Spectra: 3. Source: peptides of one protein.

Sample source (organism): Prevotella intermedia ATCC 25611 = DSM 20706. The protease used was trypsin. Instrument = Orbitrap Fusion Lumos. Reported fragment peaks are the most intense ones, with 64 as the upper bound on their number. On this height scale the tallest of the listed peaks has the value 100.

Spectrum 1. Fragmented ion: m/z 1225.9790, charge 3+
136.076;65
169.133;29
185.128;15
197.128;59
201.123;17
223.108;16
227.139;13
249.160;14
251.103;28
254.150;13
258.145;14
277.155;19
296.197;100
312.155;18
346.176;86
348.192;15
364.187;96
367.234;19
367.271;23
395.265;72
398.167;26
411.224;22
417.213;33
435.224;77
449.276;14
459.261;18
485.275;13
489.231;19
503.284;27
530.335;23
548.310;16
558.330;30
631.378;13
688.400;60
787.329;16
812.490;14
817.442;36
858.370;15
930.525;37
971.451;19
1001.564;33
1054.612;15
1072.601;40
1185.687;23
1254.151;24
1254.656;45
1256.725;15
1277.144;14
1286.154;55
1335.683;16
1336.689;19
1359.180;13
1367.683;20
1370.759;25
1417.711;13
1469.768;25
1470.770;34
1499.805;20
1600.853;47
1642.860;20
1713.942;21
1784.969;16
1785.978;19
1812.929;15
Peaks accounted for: y4+ 503.284, y5+ 631.378, y6+ 688.400, y7+ 817.442, y8+ 930.525, y9+ 1001.564, y10+ 1072.601, y11+ 1185.687, y12+ 1256.725, y13+ 1370.759, y14+ 1499.805, y15+ 1600.853, y16+ 1713.942, y17+ 1784.969, y24++ 1286.154, y25++ 1367.683, b2+ 201.123, b3+ 364.187, b5+ 548.310, y4-H2O+ 485.275, y24-CH4SO++ 1254.151, y24-H2O++ 1277.144, y25-CH4SO++ 1335.683, y25-NH3++ 1359.180, b3-H2O+ 346.176, b4-H2O+ 459.261, int PV-CO 169.133, int LA 185.128, int PV 197.128, int SY-CO 223.108, int YL-CO 249.160, int SY 251.103, int YL 277.155, int PVV 296.197, int YLA 348.192, int APVV 367.234, int PVVV 395.265, int PGQD 398.167, int VYPG 417.213, int SYLA 435.224, int PVVVY 558.330, imm(Y) 136.076, y24-CH4SO++ M+1 1254.656, y17+ M+1 1785.978
Call: ISYLAPVVVYPGQDEM(ox)LALTENALAALEGKQEVK
Conf.: secure

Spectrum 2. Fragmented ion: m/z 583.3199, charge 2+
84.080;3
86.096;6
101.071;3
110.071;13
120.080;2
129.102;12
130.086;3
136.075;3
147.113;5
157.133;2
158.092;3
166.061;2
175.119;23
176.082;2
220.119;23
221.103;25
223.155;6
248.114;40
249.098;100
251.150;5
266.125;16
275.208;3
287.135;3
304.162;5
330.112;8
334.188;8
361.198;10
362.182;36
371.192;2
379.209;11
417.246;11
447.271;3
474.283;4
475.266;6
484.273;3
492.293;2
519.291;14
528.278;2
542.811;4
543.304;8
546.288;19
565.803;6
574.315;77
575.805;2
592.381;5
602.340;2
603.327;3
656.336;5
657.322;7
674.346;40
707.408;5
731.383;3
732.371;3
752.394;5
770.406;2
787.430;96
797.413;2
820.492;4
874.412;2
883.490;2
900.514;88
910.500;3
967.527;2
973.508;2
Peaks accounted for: y1+ 175.119, y2+ 304.162, y3+ 417.246, y4+ 546.288, y5+ 674.346, y6+ 787.430, y7+ 900.514, y8++ 519.291, b2+ 266.125, b3+ 379.209, b4+ 492.293, y1-NH3+ 158.092, y2-NH3+ 287.135, y4-H2O+ 528.278, y5-H2O+ 656.336, y5-NH3+ 657.322, y6-NH3+ 770.406, y7-NH3+ 883.490, b2-H2O+ 248.114, b2-NH3+ 249.098, b3-H2O+ 361.198, b3-NH3+ 362.182, b4-H2O+ 474.283, b4-NH3+ 475.266, b5-H2O+ 602.340, b5-NH3+ 603.327, b6-H2O+ 731.383, b6-NH3+ 732.371, b8-H2O+ 973.508, a1+ 101.071, precursor-H2O++ 574.315, int HI-CO 223.155, int HI 251.150, int LQE 371.192, imm(L/I) 86.096, imm(H) 110.071
Call: QHILQELER
Conf.: secure
Probably mixed in: QAM(ox)LDGFLKK/2 at m/z 583.82, with y1+ 147.113, y2+ 275.208, y5+ 592.381, y6+ 707.408, y7+ 820.492, y8+ 967.527

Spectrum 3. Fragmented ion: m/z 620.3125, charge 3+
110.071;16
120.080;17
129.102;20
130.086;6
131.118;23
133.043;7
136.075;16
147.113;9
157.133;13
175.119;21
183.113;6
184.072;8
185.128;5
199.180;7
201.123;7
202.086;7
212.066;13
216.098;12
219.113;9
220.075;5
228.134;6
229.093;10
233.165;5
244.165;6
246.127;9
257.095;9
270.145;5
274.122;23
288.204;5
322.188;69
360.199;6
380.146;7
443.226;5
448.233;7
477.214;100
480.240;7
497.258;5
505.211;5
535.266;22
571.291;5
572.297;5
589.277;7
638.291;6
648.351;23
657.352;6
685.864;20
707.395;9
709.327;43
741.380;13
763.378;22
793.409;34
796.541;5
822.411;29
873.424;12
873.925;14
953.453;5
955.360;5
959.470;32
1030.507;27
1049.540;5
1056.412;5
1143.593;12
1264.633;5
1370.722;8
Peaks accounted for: y1+ 175.119, y2+ 322.188, y3++ 219.113, y6+ 709.327, y7+ 822.411, y8+ 959.470, y8++ 480.240, y9+ 1030.507, y10+ 1143.593, y10++ 572.297, y12++ 657.352, y13+ 1370.722, y13++ 685.864, y15++ 793.409, y16++ 873.424, b2+ 274.122, y12-H2O++ 648.351, y14-NH3++ 741.380, a2+ 246.127, int LA-CO 157.133, int LA 185.128, int SQ 216.098, int GGL 228.134, imm(H) 110.071, imm(F) 120.080, imm(C(cam)) 133.043, y16++ M+1 873.925
Call: IC(cam)SQGGLLAHLGTNDFR
Conf.: secure

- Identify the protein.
  Probable butyrate kinase (buk, A0A2D3L8W8).

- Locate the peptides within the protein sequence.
  QHILQELER (53-61), ICSQGGLLAHLGTNDFR (241-257), ISYLAPVVVYPGQDEMLALTENALAALEGKQEVK (319-352).

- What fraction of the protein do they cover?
  In residues: 60 of 354, or 17%.